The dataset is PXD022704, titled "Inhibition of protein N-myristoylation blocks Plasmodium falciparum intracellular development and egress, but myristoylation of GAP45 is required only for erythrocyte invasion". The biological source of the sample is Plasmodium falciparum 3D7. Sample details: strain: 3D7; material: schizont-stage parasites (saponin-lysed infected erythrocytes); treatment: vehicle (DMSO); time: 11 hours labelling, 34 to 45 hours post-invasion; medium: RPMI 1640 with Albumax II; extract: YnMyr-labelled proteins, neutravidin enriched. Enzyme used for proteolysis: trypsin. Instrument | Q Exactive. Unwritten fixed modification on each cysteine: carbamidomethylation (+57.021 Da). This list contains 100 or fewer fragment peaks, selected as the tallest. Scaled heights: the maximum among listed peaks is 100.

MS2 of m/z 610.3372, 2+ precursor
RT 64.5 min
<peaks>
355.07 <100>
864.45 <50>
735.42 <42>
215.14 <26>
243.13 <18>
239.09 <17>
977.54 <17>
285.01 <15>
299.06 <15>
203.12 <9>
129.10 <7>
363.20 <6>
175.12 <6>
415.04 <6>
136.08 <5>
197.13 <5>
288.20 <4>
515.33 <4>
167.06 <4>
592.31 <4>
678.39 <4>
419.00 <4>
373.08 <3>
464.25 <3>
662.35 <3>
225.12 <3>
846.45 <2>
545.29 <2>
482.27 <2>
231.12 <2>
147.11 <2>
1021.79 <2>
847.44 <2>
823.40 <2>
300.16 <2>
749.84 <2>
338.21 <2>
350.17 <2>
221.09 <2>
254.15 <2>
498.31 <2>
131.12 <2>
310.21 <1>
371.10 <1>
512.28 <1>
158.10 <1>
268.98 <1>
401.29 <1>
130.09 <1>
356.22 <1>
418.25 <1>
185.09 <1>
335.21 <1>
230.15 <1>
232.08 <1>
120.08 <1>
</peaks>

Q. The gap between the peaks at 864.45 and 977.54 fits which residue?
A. The separation is 113.09, consistent with leucine or isoleucine (L/I) at residue mass 113.08.

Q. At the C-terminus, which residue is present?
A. R = arginine.

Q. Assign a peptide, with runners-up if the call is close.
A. {"ELIEGYNILR": "99%"}

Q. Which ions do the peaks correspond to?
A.
175.12	y1
288.20	y2
401.29	y3
515.33	y4
678.39	y5
735.42	y6
864.45	y7
977.54	y8
243.13	b2
356.22	b3
498.31	y4-NH3
846.45	y7-H2O
847.44	y7-NH3
225.12	b2-H2O
338.21	b3-H2O
215.14	a2
300.16	int(IEG)
136.08	Imm-Y

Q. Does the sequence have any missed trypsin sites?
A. Zero missed sites.

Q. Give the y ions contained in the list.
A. y1, y2, y3, y4, y5, y6, y7 and y8.

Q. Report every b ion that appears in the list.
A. b2 and b3.